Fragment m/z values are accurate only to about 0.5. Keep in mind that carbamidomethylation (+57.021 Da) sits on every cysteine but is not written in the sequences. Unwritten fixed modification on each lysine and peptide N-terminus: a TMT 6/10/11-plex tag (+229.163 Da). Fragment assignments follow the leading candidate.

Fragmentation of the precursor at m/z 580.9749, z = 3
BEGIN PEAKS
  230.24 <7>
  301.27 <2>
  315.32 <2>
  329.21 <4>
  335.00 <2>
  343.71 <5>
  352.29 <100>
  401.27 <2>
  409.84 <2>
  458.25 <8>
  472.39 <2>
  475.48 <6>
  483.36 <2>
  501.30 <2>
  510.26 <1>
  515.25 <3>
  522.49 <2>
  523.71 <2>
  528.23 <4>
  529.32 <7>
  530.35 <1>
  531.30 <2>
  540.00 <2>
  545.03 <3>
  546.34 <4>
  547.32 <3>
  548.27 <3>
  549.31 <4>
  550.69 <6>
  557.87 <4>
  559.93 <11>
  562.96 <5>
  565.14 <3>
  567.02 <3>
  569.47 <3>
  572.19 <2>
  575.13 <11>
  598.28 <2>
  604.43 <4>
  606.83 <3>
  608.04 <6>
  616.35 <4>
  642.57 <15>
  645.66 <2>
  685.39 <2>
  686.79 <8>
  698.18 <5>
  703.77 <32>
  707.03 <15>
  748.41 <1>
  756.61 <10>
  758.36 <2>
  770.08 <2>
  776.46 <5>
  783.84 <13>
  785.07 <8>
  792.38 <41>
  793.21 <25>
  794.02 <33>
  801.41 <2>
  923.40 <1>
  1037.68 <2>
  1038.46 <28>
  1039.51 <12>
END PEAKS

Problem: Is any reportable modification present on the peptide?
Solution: No, none.

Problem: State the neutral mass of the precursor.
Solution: 1739.903 Da, which is the difference m/z − 1.00728 multiplied by 3.

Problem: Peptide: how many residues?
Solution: Residues: 11.

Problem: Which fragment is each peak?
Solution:
301.27,a1
329.21,b1
352.29,y4++
458.25,b2
483.36,y6++
529.32,b3
530.35,b3 iso1
548.27,b8++
575.13,p-H2O+++
606.83,y8++
616.35,b4
642.57,y9++
685.39,y4-H2O
707.03,y10++
776.46,b5
783.84,b10++
923.40,b6
1038.46,b7
1039.51,b7 iso1

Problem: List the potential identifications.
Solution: VEASCFDGNKR [99%]